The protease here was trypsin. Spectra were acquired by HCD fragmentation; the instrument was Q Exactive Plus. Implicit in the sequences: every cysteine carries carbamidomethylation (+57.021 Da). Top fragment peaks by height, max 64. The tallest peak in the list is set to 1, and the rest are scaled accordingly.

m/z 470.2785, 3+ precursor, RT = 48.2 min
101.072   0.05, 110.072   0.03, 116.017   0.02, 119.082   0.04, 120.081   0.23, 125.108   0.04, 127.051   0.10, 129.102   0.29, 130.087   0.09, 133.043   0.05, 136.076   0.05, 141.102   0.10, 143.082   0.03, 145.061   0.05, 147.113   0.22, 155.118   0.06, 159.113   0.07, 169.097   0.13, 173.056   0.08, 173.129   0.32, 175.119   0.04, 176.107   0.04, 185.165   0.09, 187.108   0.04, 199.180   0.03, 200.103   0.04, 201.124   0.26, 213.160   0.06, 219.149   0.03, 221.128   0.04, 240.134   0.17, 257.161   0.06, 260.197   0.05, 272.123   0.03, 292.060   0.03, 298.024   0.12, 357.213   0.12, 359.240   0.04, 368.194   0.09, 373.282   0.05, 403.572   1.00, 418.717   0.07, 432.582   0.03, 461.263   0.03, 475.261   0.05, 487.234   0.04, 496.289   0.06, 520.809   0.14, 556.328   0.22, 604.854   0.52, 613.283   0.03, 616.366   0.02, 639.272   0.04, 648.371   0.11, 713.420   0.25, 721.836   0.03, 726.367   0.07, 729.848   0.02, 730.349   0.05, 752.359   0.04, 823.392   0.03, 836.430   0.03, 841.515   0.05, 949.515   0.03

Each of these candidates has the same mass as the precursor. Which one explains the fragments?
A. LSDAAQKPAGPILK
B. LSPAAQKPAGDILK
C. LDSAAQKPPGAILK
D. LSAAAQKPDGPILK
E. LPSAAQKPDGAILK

Answer: B

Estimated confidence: 0.99
Interpreted peaks:
403.57: y12^3
604.85: y12^2
173.13: a2
129.10: y1-H2O
201.12: b2
713.42: y7
556.33: y11^2
147.11: y1
240.13: int(PAA)
520.81: y10^2
357.21: y7^2
648.37: y13^2
130.09: y1-NH3
368.19: int(PAAQ)
496.29: int(PAAQK)
841.52: y8
373.28: y3
260.20: y2
101.07: Q immonium
461.26: b10^2
432.58: y13^3
616.37: y6